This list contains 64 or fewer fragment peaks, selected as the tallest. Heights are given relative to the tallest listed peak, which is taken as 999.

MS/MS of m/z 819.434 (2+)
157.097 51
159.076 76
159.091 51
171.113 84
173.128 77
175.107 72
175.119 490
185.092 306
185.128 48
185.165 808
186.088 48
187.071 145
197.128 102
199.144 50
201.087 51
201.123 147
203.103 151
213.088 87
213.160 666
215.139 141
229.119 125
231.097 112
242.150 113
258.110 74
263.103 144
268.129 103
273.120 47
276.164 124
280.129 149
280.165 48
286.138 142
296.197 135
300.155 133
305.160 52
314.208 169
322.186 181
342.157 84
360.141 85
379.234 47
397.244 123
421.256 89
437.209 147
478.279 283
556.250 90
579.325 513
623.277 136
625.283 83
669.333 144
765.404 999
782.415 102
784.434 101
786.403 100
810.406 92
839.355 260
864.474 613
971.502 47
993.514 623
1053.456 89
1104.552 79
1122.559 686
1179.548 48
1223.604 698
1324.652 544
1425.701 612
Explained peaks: 175.119 = y1 +R, 322.186 = y2 +F, 421.256 = y3 +V, 478.279 = y4 +G, 579.325 = y5 +T, 765.404 = y6 +W, 864.474 = y7 +V, 993.514 = y8 +E, 1122.559 = y9 +E, 1223.604 = y10 +T, 1324.652 = y11 +T, 1425.701 = y12 +T, 213.160 = b2 +VL, 314.208 = b3 +T, 305.160 = y2-NH3, 1104.552 = y9-H2O, 296.197 = b3-H2O, 397.244 = b4-H2O, 185.165 = a2, 157.097 = internal-GV, 159.076 = internal-TG, 175.107 = internal-TT-CO, 185.092 = internal-TT-H2O, 197.128 = internal-LT-H2O, 201.123 = internal-EV-CO, 203.103 = internal-TT, 213.088 = internal-TE-H2O, 215.139 = internal-LT, 229.119 = internal-EV, 231.097 = internal-TE, 360.141 = internal-TEE, 159.091 = W immonium
Call: VLTTTEEVWTGVFR
Probability: 90%
PTMs: none
Elemental formula: C75H116N18O23
Backbone bonds with an ion: 12 of 13
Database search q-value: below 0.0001
Protein match: Zinc metallopeptidase, putative (SPO3546, Q5LML7)
Position in protein: 82-95
Measured neutral mass: 1636.853 Da
Another precursor seems to contribute: FGHVDILVNNAGVTHLPTAMEDVSEADFDR [z=4] - 342.157 = b3, 556.250 = b5, 623.277 = y5, 669.333 = b6, 782.415 = b7, 839.355 = y7

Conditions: The study covers Alteromonas macleodii and Ruegeria pomeroyi DSS-3. Digestion protease: trypsin. Measurements were performed with Orbitrap Fusion as the instrument.